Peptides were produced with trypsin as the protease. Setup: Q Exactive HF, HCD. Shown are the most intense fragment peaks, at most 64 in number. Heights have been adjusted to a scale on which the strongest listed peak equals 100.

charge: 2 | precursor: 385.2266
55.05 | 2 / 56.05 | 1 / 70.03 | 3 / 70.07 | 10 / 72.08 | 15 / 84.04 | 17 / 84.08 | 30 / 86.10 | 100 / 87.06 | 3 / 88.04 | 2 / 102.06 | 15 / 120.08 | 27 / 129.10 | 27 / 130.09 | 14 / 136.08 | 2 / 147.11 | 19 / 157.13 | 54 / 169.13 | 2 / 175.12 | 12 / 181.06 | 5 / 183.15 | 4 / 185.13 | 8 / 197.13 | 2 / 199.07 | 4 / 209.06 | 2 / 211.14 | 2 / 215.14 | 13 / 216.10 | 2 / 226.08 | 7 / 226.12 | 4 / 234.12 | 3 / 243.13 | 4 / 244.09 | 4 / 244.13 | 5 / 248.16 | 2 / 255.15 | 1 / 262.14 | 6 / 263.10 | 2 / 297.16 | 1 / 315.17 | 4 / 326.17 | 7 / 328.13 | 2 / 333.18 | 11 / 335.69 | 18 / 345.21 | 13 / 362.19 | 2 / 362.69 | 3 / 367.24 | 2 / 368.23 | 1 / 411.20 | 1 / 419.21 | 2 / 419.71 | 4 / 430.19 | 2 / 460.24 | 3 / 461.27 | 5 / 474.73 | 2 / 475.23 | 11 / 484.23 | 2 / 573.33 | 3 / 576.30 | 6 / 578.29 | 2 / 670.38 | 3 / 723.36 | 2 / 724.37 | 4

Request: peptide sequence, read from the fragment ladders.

The precursor ion at m/z 385.2266 carries charge 2+, so its neutral mass is 768.439 Da.

y ladder from the C-terminus, baseline water + proton = 19.018:
y1 147.11: +128.09 = K
y2 248.16: +101.05 = T
y3 345.21: +97.05 = P
y4 460.24: +115.03 = D
y5 573.33: +113.09 = L/I
y6 670.38: +97.05 = P
Remaining mass between the last y ion and MH+: 99.07 = V

Matched to VPLDPTK, 768.438 Da calc. The mass differences alone cannot distinguish L from I.

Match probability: 0.99
What each peak is:
86.10,imm. L/I
84.08,imm. K-NH3
129.10,y1-H2O
147.11,y1
335.69,y6++
72.08,imm. V
130.09,y1-NH3
345.21,y3
70.07,imm. P
326.17,internal PLD
670.38,y6
573.33,y5
460.24,y4
88.04,imm. D
197.13,b2
169.13,a2
248.16,y2
Another precursor seems to contribute: ALENFDKADK (3+), giving b2 185.13, y3 333.18, y4 461.27, y5 576.30, y6 723.36